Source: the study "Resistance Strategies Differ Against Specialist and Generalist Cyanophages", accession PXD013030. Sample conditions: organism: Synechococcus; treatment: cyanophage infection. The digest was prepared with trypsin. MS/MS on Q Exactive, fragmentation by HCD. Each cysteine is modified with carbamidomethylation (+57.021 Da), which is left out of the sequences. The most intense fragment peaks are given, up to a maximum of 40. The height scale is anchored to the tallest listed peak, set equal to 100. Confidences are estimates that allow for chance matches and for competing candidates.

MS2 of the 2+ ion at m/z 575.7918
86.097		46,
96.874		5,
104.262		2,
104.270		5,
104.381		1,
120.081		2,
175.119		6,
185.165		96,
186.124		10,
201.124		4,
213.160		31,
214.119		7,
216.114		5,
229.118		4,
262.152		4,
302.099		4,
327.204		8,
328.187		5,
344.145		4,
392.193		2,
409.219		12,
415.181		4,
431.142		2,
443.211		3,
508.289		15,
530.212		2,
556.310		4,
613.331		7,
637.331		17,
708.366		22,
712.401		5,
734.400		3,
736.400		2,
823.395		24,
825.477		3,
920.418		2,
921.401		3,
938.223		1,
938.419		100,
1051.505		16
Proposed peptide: VLDDAEVFSR (prob. 0.99)
Formula: C50H79N13O18
Calculated monoisotopic mass: 1149.5666 Da
Explained intensity: 85%
Order not shown by the fragments: none
Marked peaks:
86.097		46 imm. L/I,
96.874		5 none,
104.262		2 none,
104.270		5 none,
104.381		1 none,
120.081		2 imm. F,
175.119		6 y1,
185.165		96 a2,
186.124		10 none,
201.124		4 int. LD-CO,
213.160		31 b2,
214.119		7 none,
216.114		5 none,
229.118		4 int. LD,
262.152		4 y2,
302.099		4 int. DDA,
327.204		8 none,
328.187		5 b3,
344.145		4 int. LDD,
392.193		2 y3-NH3,
409.219		12 y3,
415.181		4 int. LDDA,
431.142		2 int. DDAE,
443.211		3 b4,
508.289		15 y4,
530.212		2 none,
556.310		4 none,
613.331		7 none,
637.331		17 y5,
708.366		22 y6,
712.401		5 none,
734.400		3 none,
736.400		2 none,
823.395		24 y7,
825.477		3 none,
920.418		2 y8-H2O,
921.401		3 y8-NH3,
938.223		1 none,
938.419		100 y8,
1051.505		16 y9